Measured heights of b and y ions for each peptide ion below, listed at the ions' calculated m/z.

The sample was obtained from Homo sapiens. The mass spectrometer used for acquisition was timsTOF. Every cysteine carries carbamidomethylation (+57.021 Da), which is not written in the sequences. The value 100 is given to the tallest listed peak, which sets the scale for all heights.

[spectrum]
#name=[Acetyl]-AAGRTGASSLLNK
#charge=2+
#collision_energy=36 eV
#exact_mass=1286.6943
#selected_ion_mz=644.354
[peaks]
261.1557; 29 "y2",
374.2398; 74 "y3",
487.3239; 49 "y4",
574.3559; 40 "y5",
714.3529; 100 "b8",
801.3849; 75 "b9",
914.4690; 75 "b10",
1027.5531; 7 "b11",
1046.5953; 19 "y10",
1103.6167; 41 "y11"

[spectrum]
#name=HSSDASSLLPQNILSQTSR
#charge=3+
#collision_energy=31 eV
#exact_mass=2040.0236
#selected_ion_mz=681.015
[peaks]
262.1510; 20 "y2",
363.1987; 36 "y3",
427.1572; 57 "b4",
449.7169; 75 "b9^2",
498.1943; 28 "b5",
572.3094; 100 "y10^2",
578.2892; 50 "y5",
585.2263; 42 "b6",
619.2940; 57 "b12^2",
628.8515; 40 "y11^2",
672.2584; 23 "b7",
691.3734; 49 "y6",
772.4255; 41 "y14^2",
785.3424; 47 "b8",
804.4574; 42 "y7",
898.4265; 10 "b9",
918.5003; 11 "y8",
1046.5588; 9 "y9",
1143.6117; 53 "y10"

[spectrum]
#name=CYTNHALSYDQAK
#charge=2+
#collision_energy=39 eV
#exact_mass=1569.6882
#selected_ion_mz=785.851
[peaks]
461.2354; 77 "y4",
624.2988; 12 "y5",
676.2508; 68 "b5",
711.3308; 100 "y6",
747.2879; 42 "b6",
824.4149; 65 "y7",
860.3719; 43 "b7",
895.4520; 67 "y8",
947.4040; 11 "b8",
1032.5109; 34 "y9",
1146.5538; 26 "y10"

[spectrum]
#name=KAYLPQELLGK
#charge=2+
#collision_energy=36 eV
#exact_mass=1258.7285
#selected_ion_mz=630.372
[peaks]
317.2183; 27 "y3",
363.2027; 44 "b3",
430.3024; 52 "y4",
476.2867; 33 "b4",
559.3450; 36 "y5",
573.3395; 14 "b5",
687.4036; 18 "y6",
701.3981; 89 "b6",
784.4564; 100 "y7",
830.4407; 41 "b7",
897.5404; 84 "y8",
943.5247; 32 "b8",
1056.6088; 16 "b9",
1060.6038; 68 "y9",
1113.6302; 25 "b10",
1131.6409; 25 "y10"

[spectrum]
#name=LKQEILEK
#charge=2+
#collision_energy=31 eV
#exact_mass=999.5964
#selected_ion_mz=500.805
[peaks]
370.2449; 43 "b3",
389.2395; 18 "y3",
499.2875; 48 "b4",
502.3235; 70 "y4",
612.3715; 50 "b5",
631.3661; 43 "y5",
725.4556; 16 "b6",
759.4247; 100 "y6",
854.4982; 28 "b7",
887.5197; 22 "y7"

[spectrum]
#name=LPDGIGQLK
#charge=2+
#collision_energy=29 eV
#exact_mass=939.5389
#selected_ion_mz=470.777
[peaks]
383.1925; 68 "b4",
445.2769; 54 "y4",
558.3610; 36 "y5",
615.3824; 100 "y6",
681.3566; 80 "b7",
730.4094; 47 "y7",
827.4622; 33 "y8"

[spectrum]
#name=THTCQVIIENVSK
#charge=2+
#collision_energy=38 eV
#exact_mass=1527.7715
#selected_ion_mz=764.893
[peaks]
239.1139; 63 "b2",
333.2133; 46 "y3",
500.1922; 100 "b4",
576.2988; 65 "y5",
689.3828; 94 "y6",
727.3192; 44 "b6",
802.4669; 37 "y7",
840.4033; 35 "b7",
1029.5939; 20 "y9",
1189.6245; 41 "y10",
1196.5729; 96 "b10",
1290.6722; 43 "y11"

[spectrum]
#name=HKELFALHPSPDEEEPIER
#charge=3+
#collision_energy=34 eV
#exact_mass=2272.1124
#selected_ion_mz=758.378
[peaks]
266.1612; 57 "b2",
395.2037; 33 "b3",
488.7718; 38 "b8^2",
508.2878; 38 "b4",
514.2984; 13 "y4",
557.2566; 70 "y9^2",
580.8142; 67 "b10^2",
649.2990; 100 "y11^2",
686.8541; 52 "b12^2",
751.3754; 46 "b13^2",
815.8967; 55 "b14^2",
839.4774; 86 "b7",
883.4232; 39 "y15^2",
976.5363; 26 "b8",
1004.4866; 98 "y17^2",
1113.5059; 36 "y9"

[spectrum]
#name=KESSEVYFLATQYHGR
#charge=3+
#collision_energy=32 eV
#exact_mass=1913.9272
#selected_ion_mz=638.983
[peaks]
485.7295; 52 "b8^2",
628.3139; 19 "b11^2",
628.3146; 100 "y10^2",
660.3199; 53 "b6",
660.3212; 47 "y5",
761.3689; 33 "y6",
823.3832; 39 "b7",
832.4060; 63 "y7",
893.9234; 57 "y15^2",
945.4901; 38 "y8",
970.4517; 21 "b8",
1083.5356; 36 "b9"

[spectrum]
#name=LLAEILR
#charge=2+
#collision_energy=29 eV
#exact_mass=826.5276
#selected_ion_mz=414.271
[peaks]
288.2030; 40 "y2",
401.2871; 32 "y3",
427.2551; 22 "b4",
530.3297; 36 "y4",
540.3392; 21 "b5",
601.3668; 100 "y5",
714.4509; 41 "y6"

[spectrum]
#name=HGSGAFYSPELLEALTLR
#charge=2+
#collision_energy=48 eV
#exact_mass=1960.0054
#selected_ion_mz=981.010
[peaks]
389.2507; 100 "y3",
410.1783; 78 "b5",
557.2466; 77 "b6",
702.4145; 60 "y6",
720.3100; 81 "b7",
807.3420; 63 "b8",
815.4985; 58 "y7",
1146.5215; 57 "b11",
1154.6780; 72 "y10",
1241.7100; 30 "y11"

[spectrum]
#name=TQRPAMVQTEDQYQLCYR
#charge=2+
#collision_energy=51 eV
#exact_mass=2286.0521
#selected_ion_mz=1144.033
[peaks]
386.2146; 44 "b3",
611.2970; 100 "y4",
912.4720; 40 "b8",
1030.4775; 70 "y7",
1145.5044; 41 "y8",
1257.5892; 28 "b11"

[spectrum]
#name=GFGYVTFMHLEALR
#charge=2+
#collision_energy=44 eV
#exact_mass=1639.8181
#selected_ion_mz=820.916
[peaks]
262.1186; 100 "b3",
359.2401; 33 "y3",
425.1819; 26 "b4",
488.2827; 22 "y4",
524.2504; 12 "b5",
601.3668; 39 "y5",
625.2980; 28 "b6",
738.4257; 79 "y6",
772.3665; 28 "b7",
869.4662; 38 "y7",
903.4069; 19 "b8",
1016.5346; 36 "y8",
1040.4658; 25 "b9",
1117.5823; 37 "y9",
1153.5499; 30 "b10",
1216.6506; 22 "y10"